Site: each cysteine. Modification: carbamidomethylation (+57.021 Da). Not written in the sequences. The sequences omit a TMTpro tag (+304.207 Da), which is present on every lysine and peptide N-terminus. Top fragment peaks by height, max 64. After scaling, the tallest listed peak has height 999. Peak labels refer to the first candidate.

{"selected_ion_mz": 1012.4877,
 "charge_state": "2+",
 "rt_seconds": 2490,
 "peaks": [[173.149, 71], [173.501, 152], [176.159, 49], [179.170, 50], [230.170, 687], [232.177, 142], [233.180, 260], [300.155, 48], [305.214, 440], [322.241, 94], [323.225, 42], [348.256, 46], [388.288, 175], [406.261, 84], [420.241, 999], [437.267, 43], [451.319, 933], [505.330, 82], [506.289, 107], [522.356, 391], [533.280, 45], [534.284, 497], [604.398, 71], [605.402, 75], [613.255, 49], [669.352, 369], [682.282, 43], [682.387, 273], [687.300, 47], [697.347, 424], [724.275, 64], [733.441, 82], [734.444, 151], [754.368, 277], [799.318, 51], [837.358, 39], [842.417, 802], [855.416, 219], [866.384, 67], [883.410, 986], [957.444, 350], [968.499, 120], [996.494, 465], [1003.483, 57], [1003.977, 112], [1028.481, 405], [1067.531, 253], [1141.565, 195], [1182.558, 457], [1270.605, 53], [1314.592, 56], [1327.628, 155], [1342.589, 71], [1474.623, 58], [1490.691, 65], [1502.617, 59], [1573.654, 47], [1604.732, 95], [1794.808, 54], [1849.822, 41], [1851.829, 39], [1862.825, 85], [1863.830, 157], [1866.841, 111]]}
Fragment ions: y1 +K (451.319); y2 +A (522.356); y3 +C (682.387); y4 +C (842.417); y5 +D (957.444); y6 +A (1028.481); y7 +L (1141.565); y8 +E (1270.605); y9 +G (1327.628); y10 +Y (1490.691); y11 +N (1604.732); b1 +D (420.241); b2 +N (534.284); b3 +Y (697.347); b4 +G (754.368); b5 +E (883.410); b6 +L (996.494); b7 +A (1067.531); b8 +D (1182.558); b9 +C (1342.589); b10 +C (1502.617); b11 +A (1573.654); y2-NH3 (505.330); b5-NH3 (866.384); a2 (506.289); a3 (669.352); a5 (855.416); a6 (968.499); a9 (1314.592); a10 (1474.623); prec-H2O²⁺ (1003.483); prec-NH3²⁺ (1003.977); GEL internal (300.155); cleaved tag (305.214)
Rank 1: DNYGELADCCAK - firm
Modifications: only the fixed ones
Formula: C72[13C]14H136N18[15N]4O29S2
Calculated mass: 2022.9636 Da
Error: -1.4 ppm
Explained intensity: 76%
Species: Rattus norvegicus
Observed mass: 2022.961 Da
Order not shown by the fragments: none

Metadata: Biological source: Rattus norvegicus. Conditions of this sample: material: whole brain. Cleaved with trypsin. Fragmentation was carried out by HCD, with Orbitrap Fusion as the instrument.